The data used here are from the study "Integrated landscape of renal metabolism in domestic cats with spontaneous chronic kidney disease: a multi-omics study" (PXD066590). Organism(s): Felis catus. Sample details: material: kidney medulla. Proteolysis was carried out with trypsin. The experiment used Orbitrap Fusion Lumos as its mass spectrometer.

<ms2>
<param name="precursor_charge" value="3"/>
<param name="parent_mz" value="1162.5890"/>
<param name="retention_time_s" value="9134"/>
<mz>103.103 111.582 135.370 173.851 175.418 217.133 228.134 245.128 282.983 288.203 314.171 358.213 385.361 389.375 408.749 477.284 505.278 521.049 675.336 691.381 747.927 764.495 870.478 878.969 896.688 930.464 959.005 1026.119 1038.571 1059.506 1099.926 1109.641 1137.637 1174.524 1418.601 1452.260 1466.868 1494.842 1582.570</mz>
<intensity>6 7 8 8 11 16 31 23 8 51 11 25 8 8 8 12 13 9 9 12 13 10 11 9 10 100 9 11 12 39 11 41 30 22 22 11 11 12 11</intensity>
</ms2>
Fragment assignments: 288.203: y2+ +LR, 675.336: y6+, 930.464: y9+ +PGT, 1059.506: y10+ +E, 1174.524: y11+ +D, 1418.601: y13+ +DE, 228.134: b2+ +VQ, 870.478: b8+, 1137.637: b11+ +PGI, 691.381: b13++ +PF, 1494.842: b14+ +L, 747.927: b14++, 1109.641: a11+, 217.133: int PF-CO, 245.128: int PF, 314.171: int LEA, 358.213: int IPF, 505.278: int PFLF
Suggested sequence: VQLSQGTRPGIPFLFLEALDEDEPGTANSDLR
Chance of being right: 90%
Also possible: none close
Modifications: none | Chemical formula: C153H241N41O52 | Monoisotopic mass: 3484.7474 Da | Precursor mass error: -0.6 ppm | Backbone bonds with an ion: 11 of 31 | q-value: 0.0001 | Source protein: Cadherin domain-containing protein (CDH16, A0ABI7W4K3) | Position in protein: 133-164 | Protein's organism: Felis catus | Stretches of unproven order: V1-Q2, L3-R8, P9-I11, P12-F13, F15-L19, D20-E21, P24-T26, A27-D30, L31-R32